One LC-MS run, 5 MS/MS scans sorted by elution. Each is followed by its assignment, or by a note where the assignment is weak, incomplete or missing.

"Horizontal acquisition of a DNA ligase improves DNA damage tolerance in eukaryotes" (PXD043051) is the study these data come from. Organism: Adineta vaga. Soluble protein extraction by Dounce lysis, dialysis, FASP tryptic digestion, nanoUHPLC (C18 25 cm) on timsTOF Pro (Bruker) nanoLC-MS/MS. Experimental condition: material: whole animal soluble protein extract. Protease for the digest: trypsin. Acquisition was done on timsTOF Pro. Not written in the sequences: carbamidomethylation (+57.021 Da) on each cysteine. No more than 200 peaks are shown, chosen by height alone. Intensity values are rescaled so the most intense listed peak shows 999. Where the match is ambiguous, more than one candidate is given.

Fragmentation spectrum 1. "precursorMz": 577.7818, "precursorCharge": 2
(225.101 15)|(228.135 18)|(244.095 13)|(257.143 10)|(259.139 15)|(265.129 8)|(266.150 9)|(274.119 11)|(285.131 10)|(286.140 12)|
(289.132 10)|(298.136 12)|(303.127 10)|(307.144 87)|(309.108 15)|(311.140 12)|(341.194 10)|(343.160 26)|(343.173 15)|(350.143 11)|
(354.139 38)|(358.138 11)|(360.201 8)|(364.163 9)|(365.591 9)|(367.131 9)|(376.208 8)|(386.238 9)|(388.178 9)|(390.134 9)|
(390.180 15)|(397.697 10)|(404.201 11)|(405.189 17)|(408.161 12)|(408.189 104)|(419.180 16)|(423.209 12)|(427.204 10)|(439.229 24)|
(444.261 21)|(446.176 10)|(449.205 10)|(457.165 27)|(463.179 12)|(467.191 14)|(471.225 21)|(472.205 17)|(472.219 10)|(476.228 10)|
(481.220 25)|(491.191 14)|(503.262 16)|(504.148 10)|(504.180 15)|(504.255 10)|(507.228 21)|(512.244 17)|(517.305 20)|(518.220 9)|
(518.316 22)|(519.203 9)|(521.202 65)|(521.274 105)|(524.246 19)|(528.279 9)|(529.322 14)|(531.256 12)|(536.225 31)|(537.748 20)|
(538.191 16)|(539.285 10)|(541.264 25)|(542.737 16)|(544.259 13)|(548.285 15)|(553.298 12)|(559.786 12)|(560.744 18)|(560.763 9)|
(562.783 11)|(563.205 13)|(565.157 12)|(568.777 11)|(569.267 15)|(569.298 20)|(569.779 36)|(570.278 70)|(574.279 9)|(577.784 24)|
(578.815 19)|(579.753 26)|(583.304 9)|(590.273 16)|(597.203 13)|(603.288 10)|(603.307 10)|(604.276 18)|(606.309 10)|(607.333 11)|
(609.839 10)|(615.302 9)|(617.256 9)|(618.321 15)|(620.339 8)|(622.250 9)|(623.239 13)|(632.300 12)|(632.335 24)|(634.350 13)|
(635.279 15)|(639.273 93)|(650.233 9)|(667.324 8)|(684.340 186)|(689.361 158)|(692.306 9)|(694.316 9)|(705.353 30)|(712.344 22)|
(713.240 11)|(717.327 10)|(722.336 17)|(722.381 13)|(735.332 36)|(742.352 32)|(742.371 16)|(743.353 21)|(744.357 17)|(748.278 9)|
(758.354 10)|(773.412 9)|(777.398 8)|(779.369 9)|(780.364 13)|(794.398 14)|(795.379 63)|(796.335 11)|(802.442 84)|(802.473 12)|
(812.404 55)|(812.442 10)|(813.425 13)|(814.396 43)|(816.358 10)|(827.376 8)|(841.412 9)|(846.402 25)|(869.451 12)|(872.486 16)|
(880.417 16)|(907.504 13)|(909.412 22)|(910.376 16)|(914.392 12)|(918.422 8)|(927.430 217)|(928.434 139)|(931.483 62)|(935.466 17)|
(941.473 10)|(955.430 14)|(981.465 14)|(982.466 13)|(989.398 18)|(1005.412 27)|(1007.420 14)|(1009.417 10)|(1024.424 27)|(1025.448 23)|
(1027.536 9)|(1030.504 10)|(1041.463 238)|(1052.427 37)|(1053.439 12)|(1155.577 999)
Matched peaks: 228.14 b2 | 289.13 y2-H2O | 307.14 y2 | 343.16 b3 | 358.14 NDQ internal | 390.18 y3-H2O | 397.70 y6-H2O²⁺ | 408.19 y3 | 471.23 b4 | 503.26 y4-H2O | 504.26 y4-NH3 | 521.20 NDQY internal | 521.27 y4 | 568.78 precursor-H2O²⁺ | 569.27 precursor-NH3²⁺ | 577.78 precursor²⁺ | 617.26 b5-NH3 | 667.32 y5-NH3 | 684.34 y5 | 794.40 y6-H2O | 795.38 y6-NH3 | 812.40 y6 | 909.41 y7-H2O | 927.43 y7 | 928.43 y7 13C | 1024.42 y8-NH3 | 1041.46 y8
Sequence: INDQYLTCK (0.99)

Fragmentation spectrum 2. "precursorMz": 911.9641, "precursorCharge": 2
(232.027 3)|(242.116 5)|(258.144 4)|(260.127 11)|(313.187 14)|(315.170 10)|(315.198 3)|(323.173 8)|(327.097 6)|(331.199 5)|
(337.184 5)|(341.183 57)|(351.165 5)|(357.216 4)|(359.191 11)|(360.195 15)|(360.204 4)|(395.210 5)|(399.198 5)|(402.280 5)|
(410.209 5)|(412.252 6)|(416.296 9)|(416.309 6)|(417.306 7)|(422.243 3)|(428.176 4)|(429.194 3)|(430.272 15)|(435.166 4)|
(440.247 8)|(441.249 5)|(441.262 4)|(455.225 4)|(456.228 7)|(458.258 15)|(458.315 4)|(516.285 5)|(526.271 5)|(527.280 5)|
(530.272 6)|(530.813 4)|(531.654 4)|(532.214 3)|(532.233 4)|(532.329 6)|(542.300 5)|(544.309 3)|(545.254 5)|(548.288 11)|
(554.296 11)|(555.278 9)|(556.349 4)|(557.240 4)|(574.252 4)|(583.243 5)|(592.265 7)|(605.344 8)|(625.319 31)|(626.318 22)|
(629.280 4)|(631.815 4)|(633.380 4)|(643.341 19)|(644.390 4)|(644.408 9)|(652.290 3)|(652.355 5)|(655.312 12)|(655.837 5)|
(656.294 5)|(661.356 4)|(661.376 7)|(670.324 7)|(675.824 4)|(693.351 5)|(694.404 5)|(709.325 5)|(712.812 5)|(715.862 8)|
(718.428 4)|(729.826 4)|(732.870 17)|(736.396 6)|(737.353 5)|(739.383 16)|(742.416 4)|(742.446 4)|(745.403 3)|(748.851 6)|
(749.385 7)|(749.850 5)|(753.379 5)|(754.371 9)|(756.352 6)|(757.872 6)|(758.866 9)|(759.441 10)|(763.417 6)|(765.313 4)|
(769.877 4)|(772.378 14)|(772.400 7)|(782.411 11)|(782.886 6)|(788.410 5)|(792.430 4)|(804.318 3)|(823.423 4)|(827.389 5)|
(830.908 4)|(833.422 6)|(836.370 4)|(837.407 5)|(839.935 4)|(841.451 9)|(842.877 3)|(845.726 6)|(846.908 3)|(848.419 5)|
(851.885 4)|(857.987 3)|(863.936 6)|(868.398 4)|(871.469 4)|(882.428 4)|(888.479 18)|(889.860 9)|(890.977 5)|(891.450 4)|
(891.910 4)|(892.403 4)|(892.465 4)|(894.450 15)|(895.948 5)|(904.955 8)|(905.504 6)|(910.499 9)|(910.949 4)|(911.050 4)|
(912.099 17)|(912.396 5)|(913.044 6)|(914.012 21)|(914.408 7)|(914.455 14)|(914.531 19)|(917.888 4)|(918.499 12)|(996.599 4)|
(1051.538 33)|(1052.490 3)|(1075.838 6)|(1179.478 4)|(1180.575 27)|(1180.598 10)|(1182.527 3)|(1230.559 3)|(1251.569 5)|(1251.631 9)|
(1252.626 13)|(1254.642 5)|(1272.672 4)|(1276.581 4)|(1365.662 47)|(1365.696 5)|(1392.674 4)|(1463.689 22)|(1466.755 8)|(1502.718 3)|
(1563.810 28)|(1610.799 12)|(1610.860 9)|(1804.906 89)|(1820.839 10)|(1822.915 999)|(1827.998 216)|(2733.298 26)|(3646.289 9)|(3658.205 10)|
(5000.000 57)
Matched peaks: 242.12 b3-H2O | 260.13 b3 | 331.20 a4 | 341.18 b4-H2O | 359.19 b4 | 416.30 y3 | 440.25 b5-H2O | 441.25 b5-H2O 13C | 458.26 b5 | 526.27 y8²⁺ | 554.30 b6-H2O | 555.28 b6-NH3 | 625.32 b7-H2O | 626.32 b7-H2O 13C | 643.34 b7 | 644.41 y5 | 732.87 y12²⁺ | 742.42 y6-NH3 | 754.37 b8-H2O | 759.44 y6 | 772.38 b8 | 782.41 y13²⁺ | 888.48 y7 | 1051.54 y8 | 1180.58 y9 | 1251.63 y10 | 1252.63 y10 13C | 1365.66 y11 | 1502.72 b14-H2O | 1563.81 y13 | 1822.92 precursor
Sequence: TGTVVNAEYEDLDIRK (0.90)

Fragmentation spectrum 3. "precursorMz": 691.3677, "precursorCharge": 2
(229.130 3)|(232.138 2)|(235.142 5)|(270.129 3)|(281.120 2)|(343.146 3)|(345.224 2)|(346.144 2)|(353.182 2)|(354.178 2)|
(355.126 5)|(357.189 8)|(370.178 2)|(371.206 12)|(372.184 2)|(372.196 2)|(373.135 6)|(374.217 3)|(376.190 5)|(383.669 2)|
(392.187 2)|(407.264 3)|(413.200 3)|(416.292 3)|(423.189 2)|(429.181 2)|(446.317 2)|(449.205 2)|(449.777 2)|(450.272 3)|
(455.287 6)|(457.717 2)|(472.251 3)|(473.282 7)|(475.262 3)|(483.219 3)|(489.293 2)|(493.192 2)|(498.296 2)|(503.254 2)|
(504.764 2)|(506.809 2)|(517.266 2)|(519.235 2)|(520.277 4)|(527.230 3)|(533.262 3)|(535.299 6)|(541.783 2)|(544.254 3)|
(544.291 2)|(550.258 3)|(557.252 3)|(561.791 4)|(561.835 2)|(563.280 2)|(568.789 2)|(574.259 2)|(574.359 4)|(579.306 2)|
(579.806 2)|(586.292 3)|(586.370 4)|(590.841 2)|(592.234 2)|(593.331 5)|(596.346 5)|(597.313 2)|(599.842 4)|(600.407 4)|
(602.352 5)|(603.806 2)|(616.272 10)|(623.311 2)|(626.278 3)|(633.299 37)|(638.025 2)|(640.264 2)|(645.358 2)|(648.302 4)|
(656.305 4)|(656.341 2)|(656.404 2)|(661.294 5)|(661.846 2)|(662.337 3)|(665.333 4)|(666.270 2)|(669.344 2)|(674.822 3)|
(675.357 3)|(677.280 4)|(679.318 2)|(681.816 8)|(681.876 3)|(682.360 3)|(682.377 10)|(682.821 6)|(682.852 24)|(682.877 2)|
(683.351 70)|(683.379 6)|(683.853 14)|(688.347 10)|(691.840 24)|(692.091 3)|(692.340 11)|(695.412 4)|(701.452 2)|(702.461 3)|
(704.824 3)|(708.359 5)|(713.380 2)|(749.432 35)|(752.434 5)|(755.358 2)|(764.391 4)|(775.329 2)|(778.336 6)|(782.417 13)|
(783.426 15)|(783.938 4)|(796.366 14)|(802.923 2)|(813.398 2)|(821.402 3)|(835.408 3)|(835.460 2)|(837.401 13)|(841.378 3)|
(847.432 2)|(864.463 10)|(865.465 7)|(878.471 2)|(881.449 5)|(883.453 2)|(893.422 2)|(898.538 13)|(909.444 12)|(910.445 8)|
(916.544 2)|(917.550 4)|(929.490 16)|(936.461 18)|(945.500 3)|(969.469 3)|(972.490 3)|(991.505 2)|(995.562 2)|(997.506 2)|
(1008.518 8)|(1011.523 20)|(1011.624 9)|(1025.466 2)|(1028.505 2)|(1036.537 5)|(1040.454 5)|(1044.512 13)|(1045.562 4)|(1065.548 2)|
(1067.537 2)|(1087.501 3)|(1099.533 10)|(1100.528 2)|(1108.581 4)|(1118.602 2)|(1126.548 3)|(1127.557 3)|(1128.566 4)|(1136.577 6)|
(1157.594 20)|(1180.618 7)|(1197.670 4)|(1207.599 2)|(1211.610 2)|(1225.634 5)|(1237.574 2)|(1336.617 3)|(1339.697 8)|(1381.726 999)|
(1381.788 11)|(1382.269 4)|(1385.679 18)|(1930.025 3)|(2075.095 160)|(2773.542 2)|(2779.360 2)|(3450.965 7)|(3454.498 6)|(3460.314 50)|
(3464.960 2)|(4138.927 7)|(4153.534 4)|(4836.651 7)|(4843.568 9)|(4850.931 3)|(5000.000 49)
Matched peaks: 229.13 y2-NH3 | 354.18 b3-NH3 | 357.19 y4-NH3 | 371.21 b3 | 374.22 y4 | 473.28 y5 | 504.76 b8²⁺ | 533.26 b9²⁺ | 568.79 b10²⁺ | 586.37 y6 | 616.27 b5-NH3 | 633.30 b5 | 682.36 precursor-H2O²⁺ | 682.85 precursor-NH3²⁺ | 749.43 y7 | 796.37 b6 | 847.43 y8-NH3 | 864.46 y8 | 865.47 y8 13C | 881.45 a7 | 909.44 b7 | 910.45 b7 13C | 991.51 b8-NH3 | 1008.52 b8 | 1011.52 y9 | 1065.55 b9 | 1108.58 a10 | 1126.55 y10 | 1127.56 y10 13C | 1128.57 y10 13C2 | 1136.58 b10 | 1207.60 b11 | 1225.63 y11 | 1381.73 precursor
Sequence: RVDFDYIVGAAR (0.90)

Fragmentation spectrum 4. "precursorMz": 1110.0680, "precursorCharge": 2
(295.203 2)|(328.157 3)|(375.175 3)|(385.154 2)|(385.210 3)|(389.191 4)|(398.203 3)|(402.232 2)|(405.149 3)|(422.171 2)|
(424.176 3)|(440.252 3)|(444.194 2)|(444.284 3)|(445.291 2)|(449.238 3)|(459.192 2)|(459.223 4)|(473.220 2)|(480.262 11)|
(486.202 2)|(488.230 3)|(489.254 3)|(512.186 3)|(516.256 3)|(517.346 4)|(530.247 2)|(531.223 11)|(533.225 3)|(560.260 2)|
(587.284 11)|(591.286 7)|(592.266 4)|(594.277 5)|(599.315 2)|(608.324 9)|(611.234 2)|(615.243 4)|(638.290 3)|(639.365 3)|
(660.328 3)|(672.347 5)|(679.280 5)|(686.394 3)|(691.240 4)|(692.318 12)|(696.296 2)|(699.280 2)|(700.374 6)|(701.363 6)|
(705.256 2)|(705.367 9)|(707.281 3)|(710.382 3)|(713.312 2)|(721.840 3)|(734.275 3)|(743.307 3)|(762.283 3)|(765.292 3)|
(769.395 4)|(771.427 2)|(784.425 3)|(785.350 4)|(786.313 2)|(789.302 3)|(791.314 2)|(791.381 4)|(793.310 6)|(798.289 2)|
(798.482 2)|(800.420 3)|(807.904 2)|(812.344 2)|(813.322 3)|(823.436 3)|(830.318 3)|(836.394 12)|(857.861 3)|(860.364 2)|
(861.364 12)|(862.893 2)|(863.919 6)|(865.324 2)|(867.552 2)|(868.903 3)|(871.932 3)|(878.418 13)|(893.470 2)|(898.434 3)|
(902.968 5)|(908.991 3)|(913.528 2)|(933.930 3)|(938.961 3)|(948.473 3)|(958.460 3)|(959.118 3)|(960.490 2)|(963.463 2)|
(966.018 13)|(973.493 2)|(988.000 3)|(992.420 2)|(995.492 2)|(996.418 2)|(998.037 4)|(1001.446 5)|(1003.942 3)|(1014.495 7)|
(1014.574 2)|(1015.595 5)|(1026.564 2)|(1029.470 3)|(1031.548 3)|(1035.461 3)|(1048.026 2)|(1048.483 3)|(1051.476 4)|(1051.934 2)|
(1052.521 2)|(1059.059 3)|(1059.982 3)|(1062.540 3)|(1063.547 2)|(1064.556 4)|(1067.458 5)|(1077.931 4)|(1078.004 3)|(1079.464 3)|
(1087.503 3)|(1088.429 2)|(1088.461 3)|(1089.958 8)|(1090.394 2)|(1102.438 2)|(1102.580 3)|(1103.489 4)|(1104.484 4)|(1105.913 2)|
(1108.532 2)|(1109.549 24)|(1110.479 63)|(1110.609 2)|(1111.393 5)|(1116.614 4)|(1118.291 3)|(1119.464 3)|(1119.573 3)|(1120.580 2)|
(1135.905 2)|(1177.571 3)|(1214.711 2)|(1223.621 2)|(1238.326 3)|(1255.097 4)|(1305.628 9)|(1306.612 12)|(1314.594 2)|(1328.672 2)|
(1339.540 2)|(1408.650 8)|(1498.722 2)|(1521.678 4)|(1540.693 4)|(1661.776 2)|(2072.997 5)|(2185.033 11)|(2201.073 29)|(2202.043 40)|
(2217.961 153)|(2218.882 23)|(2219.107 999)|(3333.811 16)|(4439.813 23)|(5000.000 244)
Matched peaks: 375.18 a3 | 385.15 b3-H2O | 480.26 y3 | 531.22 b4 | 591.29 y4-NH3 | 592.27 b10-NH3²⁺ | 608.32 y4 | 762.28 b6 | 861.36 b7 | 908.99 y15²⁺ | 963.46 b16²⁺ | 1103.49 b9 | 1104.48 b9 13C | 1116.61 y9 | 1314.59 b11 | 1498.72 b13 | 2073.00 b17 | 2219.11 precursor
Sequence: CELQCAVNKPNIALQWFK (0.60)

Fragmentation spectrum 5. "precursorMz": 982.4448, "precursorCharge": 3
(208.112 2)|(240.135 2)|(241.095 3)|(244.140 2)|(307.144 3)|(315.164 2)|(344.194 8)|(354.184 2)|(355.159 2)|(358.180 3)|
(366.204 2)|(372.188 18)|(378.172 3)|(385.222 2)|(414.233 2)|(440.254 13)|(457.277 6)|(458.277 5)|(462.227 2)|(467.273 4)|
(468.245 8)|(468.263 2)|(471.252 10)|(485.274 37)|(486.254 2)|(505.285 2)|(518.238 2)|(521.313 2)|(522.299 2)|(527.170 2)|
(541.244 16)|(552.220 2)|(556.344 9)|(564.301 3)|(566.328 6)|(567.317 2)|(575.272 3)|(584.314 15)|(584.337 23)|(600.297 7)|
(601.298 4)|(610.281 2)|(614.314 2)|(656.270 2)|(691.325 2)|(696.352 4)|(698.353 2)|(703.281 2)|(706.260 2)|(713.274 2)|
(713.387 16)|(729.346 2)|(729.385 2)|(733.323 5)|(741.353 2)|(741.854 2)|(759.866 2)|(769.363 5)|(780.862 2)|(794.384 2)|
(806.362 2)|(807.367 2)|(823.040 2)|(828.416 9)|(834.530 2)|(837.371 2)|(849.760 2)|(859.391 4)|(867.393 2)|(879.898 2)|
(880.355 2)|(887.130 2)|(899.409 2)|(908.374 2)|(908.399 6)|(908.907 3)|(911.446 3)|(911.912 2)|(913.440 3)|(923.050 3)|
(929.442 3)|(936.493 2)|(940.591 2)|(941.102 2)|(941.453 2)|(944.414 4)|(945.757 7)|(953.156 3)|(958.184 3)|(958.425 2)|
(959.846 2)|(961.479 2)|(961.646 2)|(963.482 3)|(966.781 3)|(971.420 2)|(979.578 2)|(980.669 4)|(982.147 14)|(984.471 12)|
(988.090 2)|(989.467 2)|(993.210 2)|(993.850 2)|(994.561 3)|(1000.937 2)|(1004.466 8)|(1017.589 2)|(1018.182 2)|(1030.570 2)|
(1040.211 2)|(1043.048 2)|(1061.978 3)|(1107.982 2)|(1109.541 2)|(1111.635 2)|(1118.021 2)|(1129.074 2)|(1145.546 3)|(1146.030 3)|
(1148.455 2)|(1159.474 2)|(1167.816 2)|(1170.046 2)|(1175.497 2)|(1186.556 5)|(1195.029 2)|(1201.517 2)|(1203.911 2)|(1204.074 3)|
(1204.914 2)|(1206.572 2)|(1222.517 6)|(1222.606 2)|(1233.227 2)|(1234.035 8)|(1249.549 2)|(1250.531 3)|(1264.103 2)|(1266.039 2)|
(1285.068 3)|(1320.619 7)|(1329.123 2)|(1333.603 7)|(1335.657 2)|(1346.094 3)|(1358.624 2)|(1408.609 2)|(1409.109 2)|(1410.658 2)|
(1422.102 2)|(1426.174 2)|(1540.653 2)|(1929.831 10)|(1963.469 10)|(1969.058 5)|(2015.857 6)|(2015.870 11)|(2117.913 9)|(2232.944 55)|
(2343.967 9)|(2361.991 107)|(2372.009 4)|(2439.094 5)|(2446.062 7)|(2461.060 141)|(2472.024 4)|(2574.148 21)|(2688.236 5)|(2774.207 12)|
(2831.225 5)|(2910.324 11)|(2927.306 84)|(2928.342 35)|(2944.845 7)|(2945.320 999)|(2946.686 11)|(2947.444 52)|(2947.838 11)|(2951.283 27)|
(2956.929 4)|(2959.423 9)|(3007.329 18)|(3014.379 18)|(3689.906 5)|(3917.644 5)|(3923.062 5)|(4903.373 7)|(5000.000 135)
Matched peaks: 240.14 b3-H2O | 307.14 y2 | 315.16 SNI internal | 344.19 a4 | 355.16 b4-NH3 | 372.19 b4 | 414.23 SNIV internal | 457.28 a5 | 468.25 b5-NH3 | 485.27 b5 | 541.24 y4 | 556.34 a6 | 566.33 b6-H2O | 567.32 b6-NH3 | 584.34 b6 | 610.28 y10²⁺ | 656.27 y5 | 696.35 b7-NH3 | 713.39 b7 | 769.36 y6 | 806.36 y13²⁺ | 828.42 b8 | 879.90 y14²⁺ | 908.40 y15²⁺ | 908.91 y15²⁺ 13C | 911.45 b9-H2O | 1107.98 y19-H2O²⁺ | 1145.55 b21²⁺ | 1222.52 y21-NH3²⁺ | 1333.60 y11 | 1929.83 y16 | 2117.91 y18 | 2232.94 y19 | 2343.97 y20-H2O | 2361.99 y20 | 2461.06 y21 | 2574.15 y22 | 2945.32 precursor
Sequence: IGSNIVEDTSNGFFMNANHQIDYACK (0.60)